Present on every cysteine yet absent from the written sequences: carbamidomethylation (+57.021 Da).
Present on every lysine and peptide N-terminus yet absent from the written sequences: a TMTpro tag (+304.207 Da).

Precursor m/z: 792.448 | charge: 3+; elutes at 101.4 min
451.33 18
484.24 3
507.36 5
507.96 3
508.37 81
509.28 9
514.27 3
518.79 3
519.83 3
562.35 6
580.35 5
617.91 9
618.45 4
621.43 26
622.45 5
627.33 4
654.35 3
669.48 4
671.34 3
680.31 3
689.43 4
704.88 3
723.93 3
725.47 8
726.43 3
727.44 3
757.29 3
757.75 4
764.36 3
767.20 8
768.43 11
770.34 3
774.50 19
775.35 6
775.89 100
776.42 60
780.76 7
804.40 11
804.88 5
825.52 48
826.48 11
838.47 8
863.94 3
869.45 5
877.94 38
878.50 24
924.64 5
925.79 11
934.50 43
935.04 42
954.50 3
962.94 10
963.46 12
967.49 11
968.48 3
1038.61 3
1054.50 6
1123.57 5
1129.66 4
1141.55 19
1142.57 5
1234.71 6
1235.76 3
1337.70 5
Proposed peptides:
#1 MFAALESSPVNVGFLGK (very high, 99%)
Modified residues: only the fixed ones
Chemical formula: C97[13C]14H177N21[15N]4O29S
Calculated mass: 2374.3216 Da
Bonds covered: 13 of 16
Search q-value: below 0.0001
Protein match: Urease subunit alpha (ureC, A0A291Q0W6)
Residues: 187-203
Taxon: Streptomyces formicae
Measured neutral mass: 2374.322 Da
Order taken from the database: M1-A3, P9-V10
Peak assignments: 451.33 = y1, 508.37 = y2, 621.43 = y3, 768.43 = y4, 825.52 = y5, 924.64 = y6, 1038.61 = y7, 519.83 = y7^2, 1234.71 = y9, 617.91 = y9^2, 704.88 = y11^2, 654.35 = b3, 725.47 = b4, 838.47 = b5, 967.49 = b6, 1054.50 = b7, 1141.55 = b8, 1337.70 = b10, 669.48 = b10^2, 775.89 = b12^2, 804.40 = b13^2, 877.94 = b14^2, 934.50 = b15^2, 963.46 = b16^2, 1123.57 = b8-H2O, 562.35 = b8-H2O^2, 767.20 = b12-H2O^2, 925.79 = b15-H2O^2, 509.28 = y2 isotope, 622.45 = y3 isotope, 826.48 = y5 isotope, 968.48 = b6 isotope, 1142.57 = b8 isotope, 1235.76 = y9 isotope

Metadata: The sample was sourced from Streptomyces formicae. Sample conditions: material: whole-cell biomass; medium: SFM agar; time: 5 days growth. Digestion protease: trypsin. Spectra were recorded on Orbitrap Eclipse using CID fragmentation. Fragment tolerance: 0.5 m/z.